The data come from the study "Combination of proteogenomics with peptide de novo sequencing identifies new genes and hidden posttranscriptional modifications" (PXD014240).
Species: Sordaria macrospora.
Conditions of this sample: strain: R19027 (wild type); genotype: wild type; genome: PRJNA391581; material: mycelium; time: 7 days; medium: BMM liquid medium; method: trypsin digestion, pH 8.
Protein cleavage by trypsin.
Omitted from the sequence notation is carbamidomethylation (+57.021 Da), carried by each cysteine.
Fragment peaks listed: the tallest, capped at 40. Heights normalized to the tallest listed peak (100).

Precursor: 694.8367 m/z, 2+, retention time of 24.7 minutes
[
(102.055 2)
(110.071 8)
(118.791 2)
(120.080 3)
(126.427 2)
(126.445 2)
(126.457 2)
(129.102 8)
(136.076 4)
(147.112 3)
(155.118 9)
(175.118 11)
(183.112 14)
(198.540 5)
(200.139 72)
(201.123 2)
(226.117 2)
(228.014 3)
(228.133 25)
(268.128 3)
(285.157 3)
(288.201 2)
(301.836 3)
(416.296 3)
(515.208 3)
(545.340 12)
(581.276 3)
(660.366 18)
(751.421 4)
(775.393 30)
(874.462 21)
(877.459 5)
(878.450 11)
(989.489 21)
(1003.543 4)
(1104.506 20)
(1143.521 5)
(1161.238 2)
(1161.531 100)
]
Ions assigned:
102.055	E immonium
175.118	y1
200.139	a2
228.133	b2
268.128	b3-NH3
285.157	b3
288.201	y2
416.296	y3
515.208	b5
545.340	y4
581.276	y10(2+)
660.366	y5
775.393	y6
874.462	y7
989.489	y8
1104.506	y9
1143.521	y10-H2O
1161.531	y10
Interpretation: NLGDDVDDEKLR
Est. probability: 99%
Competing matches: nothing close
Modified residues: none
Formula: C56H93N17O24
Theoretical neutral mass: 1387.6579 Da
Precursor mass error: +0.7 ppm
Share of listed intensity explained: 78%
Residues the ladder does not order: N1-L2